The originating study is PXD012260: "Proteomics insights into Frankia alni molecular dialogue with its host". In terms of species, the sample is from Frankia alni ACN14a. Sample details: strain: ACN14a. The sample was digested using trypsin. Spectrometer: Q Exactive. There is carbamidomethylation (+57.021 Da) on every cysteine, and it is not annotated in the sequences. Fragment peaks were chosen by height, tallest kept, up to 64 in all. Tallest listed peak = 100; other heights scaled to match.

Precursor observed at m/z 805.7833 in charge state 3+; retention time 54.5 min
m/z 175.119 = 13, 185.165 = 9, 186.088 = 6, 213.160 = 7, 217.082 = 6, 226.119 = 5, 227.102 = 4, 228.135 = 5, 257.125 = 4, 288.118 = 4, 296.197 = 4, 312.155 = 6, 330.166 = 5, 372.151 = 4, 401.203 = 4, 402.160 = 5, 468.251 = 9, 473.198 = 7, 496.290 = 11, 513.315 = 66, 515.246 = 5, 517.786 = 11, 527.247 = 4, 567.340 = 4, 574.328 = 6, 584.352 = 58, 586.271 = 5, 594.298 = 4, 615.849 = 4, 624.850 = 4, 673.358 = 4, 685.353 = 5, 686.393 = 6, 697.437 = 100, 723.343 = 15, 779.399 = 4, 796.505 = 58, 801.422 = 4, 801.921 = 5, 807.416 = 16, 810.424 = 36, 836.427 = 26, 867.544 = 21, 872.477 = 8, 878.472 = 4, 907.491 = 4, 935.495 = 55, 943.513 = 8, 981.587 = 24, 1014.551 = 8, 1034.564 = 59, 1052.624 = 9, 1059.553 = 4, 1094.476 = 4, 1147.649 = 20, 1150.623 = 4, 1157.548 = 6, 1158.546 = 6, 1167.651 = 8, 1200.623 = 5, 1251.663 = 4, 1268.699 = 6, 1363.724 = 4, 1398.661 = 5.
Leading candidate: GVAAASHEIVVLTDANAVLAPGALR
Assignment confidence: firm
Error: -0.0 ppm | Explained intensity: 87% | Bonds covered: 16 of 24 | Source protein: Glycosyl transferase (FRAAL6263, Q0RCD9) | Organism: Frankia alni
Explained peaks: 697.44 y_7 | 513.32 y_5 | 1034.56 b_11 | 584.35 y_6 | 796.51 y_8 | 935.50 b_10 | 810.42 b_17^2 | 836.43 b_9 | 981.59 y_10 | 867.54 y_9 | 1147.65 b_12 | 723.34 b_8 | 175.12 y_1 | 517.79 b_11^2 | 496.29 y_5-17 | 1052.62 y_11 | 468.25 b_10^2 | 185.17 internal IV-28 | 943.51 b_20-17^2 | 1167.65 y_12 | 213.16 internal IV | 1268.70 y_13 | 574.33 b_12^2 | 312.16 internal LTD-18 | 217.08 internal TD | 186.09 internal AN | 402.16 internal TDAN | 330.17 internal LTD | 226.12 internal APG | 228.14 b_3 | 801.92 b_17-18^2 M+1 | 372.15 internal DANA | 1251.66 y_13-17 | 594.30 b_7 | 288.12 internal TDA | 624.85 b_13^2 | 1363.72 b_14 | 257.13 internal ANA | 615.85 b_13-18^2 | 673.36 b_14-18^2 | 801.42 b_17-18^2 | 907.49 b_19-18^2 | 1150.62 y_12-17 | 401.20 internal LTDA